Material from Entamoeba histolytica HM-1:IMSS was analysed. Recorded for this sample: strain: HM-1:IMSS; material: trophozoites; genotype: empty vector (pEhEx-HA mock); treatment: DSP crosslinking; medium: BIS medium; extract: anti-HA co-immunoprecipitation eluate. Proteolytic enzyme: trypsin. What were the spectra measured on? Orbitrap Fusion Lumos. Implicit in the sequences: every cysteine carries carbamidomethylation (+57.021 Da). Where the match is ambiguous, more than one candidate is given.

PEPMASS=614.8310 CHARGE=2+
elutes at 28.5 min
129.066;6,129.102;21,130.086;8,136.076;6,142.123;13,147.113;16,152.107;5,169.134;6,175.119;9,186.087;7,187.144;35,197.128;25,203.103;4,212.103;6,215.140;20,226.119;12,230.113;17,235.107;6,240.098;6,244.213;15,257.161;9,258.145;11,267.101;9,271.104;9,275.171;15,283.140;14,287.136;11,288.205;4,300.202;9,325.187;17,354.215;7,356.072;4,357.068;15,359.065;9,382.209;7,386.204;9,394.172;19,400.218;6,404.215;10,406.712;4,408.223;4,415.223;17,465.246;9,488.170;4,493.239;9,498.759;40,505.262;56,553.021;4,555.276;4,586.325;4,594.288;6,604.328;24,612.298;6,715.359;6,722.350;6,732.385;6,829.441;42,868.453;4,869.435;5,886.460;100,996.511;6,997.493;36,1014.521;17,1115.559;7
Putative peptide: LTQGPQVTEQK (0.99)
Modified residues: none | Monoisotopic mass: 1227.6459 Da | Precursor mass error: +1.2 ppm | Backbone bonds with an ion: 10 of 10 | Organism: Entamoeba histolytica | Observed mass: 1227.647 Da
Fragment matches:
  129.102 y_1-H2O
  130.086 y_1-NH3
  147.113 y_1
  186.087 int. QG
  187.144 a_2
  197.128 b_2-H2O
  212.103 int. TQ-H2O
  215.140 b_2
  226.119 int. PQ
  230.113 int. TQ
  257.161 y_2-H2O
  258.145 y_2-NH3
  275.171 y_2
  283.140 int. QGP
  287.136 int. TQG
  325.187 b_3-H2O
  382.209 b_4-H2O
  386.204 y_3-H2O
  400.218 b_4
  404.215 y_3
  406.712 y_7-NH3^2+
  415.223 y_7^2+
  498.759 y_9-H2O^2+
  505.262 y_4
  555.276 int. PQVTE
  586.325 y_5-H2O
  604.328 y_5
  715.359 y_6-NH3
  732.385 y_6
  829.441 y_7
  868.453 y_8-H2O
  869.435 y_8-NH3
  886.460 y_8
  996.511 y_9-H2O
  997.493 y_9-NH3
  1014.521 y_9
  1115.559 y_10